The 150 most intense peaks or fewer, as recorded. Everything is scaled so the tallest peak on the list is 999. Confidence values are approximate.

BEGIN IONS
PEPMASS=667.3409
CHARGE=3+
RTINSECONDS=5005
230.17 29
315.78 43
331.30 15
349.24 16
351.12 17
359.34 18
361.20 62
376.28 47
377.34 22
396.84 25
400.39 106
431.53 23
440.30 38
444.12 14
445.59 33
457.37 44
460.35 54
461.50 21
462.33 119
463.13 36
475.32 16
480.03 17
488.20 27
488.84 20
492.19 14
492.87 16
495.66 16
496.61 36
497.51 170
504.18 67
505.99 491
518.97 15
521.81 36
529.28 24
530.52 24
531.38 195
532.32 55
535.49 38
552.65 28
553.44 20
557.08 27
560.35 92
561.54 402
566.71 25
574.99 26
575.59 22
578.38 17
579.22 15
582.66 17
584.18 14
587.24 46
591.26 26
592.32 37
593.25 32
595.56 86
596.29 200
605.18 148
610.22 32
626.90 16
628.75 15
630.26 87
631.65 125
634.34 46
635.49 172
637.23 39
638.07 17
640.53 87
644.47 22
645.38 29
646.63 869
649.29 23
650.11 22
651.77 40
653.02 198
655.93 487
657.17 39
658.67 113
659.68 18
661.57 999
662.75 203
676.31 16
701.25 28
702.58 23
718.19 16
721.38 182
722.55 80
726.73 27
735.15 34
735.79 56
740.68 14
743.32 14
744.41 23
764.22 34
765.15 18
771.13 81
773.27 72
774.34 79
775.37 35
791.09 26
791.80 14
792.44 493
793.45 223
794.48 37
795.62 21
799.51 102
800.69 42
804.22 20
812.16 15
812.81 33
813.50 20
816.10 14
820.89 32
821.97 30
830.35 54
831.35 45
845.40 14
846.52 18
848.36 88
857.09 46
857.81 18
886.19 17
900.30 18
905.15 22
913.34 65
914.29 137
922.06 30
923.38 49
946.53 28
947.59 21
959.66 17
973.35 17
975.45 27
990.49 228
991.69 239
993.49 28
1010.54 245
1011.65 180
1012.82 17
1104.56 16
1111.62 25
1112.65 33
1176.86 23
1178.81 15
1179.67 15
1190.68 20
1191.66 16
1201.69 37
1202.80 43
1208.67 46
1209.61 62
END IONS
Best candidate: [TMT6plex]-MTVC[Carbamidomethyl]APTPNHMATALR - very strong, 99%
Formula: C81[13C]4H143N24[15N]O24S3
Precursor mass error: +0.2 ppm
Intensity explained: 43%
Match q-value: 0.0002
Protein's organism: Paratrimastix pyriformis
Precursor neutral mass: 1999.001 Da
Stretches of unproven order: M1-T2, H10-M11, T13-R16
Matched peaks: 661.57 [precursor-H2O(3+)] | 792.44 [b_5] | 505.99 [y_9(2+)] | 561.54 [b_3] | 1010.54 [y_9] | 990.49 [b_7] | 793.45 [b_5 isotope] | 531.38 [y_5] | 721.38 [b_4] | 1011.65 [y_9 isotope] | 605.18 [y_11(2+)] | 462.33 [b_2] | 400.39 [y_7(2+)] | 799.51 [y_7] | 640.53 [y_12(2+)] | 771.13 [b_12(2+)] | 722.55 [b_4 isotope] | 532.32 [y_5 isotope] | 460.35 [y_4] | 1208.67 [y_11] | 457.37 [y_8(2+)] | 800.69 [y_7 isotope] | 1201.69 [b_9] | 1111.62 [y_10] | 461.50 [y_4 isotope]

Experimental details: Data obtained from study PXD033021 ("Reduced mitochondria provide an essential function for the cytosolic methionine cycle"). The sample originates from Paratrimastix pyriformis. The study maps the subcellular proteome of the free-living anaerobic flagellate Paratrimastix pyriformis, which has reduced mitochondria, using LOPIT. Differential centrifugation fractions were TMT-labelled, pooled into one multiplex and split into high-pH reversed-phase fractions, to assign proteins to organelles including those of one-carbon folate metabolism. Sample conditions: material: cells; tmt channels: differential centrifugation subcellular fractions (LOPIT). The digesting enzyme was trypsin. Data were collected with CID fragmentation on Orbitrap Fusion. Low-resolution MS/MS; allow 0.5 m/z on fragment masses.